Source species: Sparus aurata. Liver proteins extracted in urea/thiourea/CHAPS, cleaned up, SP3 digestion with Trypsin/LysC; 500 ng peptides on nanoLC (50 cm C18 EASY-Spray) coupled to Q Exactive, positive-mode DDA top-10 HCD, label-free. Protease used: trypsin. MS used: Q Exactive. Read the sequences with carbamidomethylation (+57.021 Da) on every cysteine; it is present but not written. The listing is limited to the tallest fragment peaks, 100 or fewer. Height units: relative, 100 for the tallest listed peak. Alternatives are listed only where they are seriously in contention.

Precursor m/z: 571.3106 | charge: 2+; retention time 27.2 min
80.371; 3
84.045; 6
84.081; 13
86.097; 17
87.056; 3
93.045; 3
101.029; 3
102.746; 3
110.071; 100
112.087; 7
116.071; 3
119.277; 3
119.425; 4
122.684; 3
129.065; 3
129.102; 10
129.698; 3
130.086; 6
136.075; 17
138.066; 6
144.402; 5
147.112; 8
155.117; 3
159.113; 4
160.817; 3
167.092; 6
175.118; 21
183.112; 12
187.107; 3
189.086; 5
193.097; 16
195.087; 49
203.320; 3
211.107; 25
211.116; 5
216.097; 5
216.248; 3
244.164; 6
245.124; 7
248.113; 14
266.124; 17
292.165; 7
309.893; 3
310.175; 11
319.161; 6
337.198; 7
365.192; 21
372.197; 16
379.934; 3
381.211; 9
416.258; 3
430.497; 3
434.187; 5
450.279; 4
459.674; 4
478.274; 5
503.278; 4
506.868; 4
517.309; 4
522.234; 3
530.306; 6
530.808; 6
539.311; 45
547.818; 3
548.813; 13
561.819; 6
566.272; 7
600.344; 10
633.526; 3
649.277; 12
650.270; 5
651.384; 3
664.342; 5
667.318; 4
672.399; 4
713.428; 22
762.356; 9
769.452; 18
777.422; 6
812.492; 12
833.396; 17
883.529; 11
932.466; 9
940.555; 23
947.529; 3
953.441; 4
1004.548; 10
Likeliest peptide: HGAVIM(ox)TGIAR
How sure: 99%
Theoretical neutral mass: 1140.6074 Da
Mass error: -0.6 ppm
Protein match: Hemoglobin subunit alpha-B-like (LOC115576217, A0A671UGD7)
Measured neutral mass: 1140.607 Da
Fragment ions:
L/I immonium	86.097
H immonium	110.071
R-NH3 immonium	112.087
a2	167.092
y1	175.118
b2	195.087
b3-H2O	248.113
b3	266.124
a4	337.198
b4	365.192
y4	416.258
a5	450.279
b5	478.274
y5	517.309
parent-CH4SO²⁺	539.311
y6-CH4SO	600.344
y6	664.342
y7-CH4SO	713.428
y7	777.422
y8-CH4SO	812.492
y9-CH4SO	883.529
y10-CH4SO	940.555
y9	947.529
y10	1004.548